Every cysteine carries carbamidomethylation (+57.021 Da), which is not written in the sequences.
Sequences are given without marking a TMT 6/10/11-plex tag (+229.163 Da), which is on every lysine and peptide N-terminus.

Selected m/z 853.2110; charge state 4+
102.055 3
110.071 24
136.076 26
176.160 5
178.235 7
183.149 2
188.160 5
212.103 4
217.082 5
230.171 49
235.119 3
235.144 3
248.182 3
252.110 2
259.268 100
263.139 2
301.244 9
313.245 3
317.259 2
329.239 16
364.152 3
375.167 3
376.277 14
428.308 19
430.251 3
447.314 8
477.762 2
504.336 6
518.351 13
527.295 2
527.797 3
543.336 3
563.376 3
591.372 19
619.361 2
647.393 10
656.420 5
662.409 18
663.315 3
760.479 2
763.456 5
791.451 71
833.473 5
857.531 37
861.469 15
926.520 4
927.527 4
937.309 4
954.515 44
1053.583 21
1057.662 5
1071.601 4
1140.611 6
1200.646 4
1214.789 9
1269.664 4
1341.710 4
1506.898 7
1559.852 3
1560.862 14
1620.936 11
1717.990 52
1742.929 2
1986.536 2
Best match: VVYAEYVSEATNHPNYEKPIEAAK
Reliability: 99%
Modifications: only the fixed ones
Theoretical neutral mass: 3408.8174 Da
Precursor mass error: -0.7 ppm
Explained intensity: 73%
Cleavages seen: 19 of 23
From protein: Thiol peroxidase (tpx, P80864)
Residues: 140-163
Order taken from the database: A10-H13, Y16-E17
Ion assignments:
102.055 3 imm(E)
110.071 24 imm(H)
136.076 26 imm(Y)
176.160 5 ?
178.235 7 ?
183.149 2 ?
188.160 5 ?
212.103 4 internal PN
217.082 5 internal SE
230.171 49 whole tag
235.119 3 internal HP
235.144 3 internal VY-CO
248.182 3 ?
252.110 2 internal NH
259.268 100 ?
263.139 2 internal VY
301.244 9 a1+
313.245 3 ?
317.259 2 ?
329.239 16 b1+
364.152 3 internal YAE
375.167 3 internal PNY
376.277 14 y1+
428.308 19 b2+
430.251 3 ?
447.314 8 y2+
477.762 2 ?
504.336 6 ?
518.351 13 y3+
527.295 2 ?
527.797 3 ?
543.336 3 ?
563.376 3 a3+
591.372 19 b3+
619.361 2 ?
647.393 10 y4+
656.420 5 ?
662.409 18 b4+
663.315 3 ?
760.479 2 y5+
763.456 5 a5+
791.451 71 b5+
833.473 5 ?
857.531 37 y6+
861.469 15 internal PNYEK
926.520 4 a6+
927.527 4 a6+ 13C
937.309 4 ?
954.515 44 b6+
1053.583 21 b7+
1057.662 5 ?
1071.601 4 ?
1140.611 6 b8+
1200.646 4 ?
1214.789 9 y7+
1269.664 4 b9+
1341.710 4 ?
1506.898 7 y9+
1559.852 3 ?
1560.862 14 ?
1620.936 11 y10+
1717.990 52 y11+
1742.929 2 ?
1986.536 2 ?

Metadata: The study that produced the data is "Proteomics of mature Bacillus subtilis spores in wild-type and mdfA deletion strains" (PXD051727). Organism(s): Bacillus subtilis PY79. Proteins were cut into peptides with trypsin. Instrument of acquisition: Orbitrap Fusion.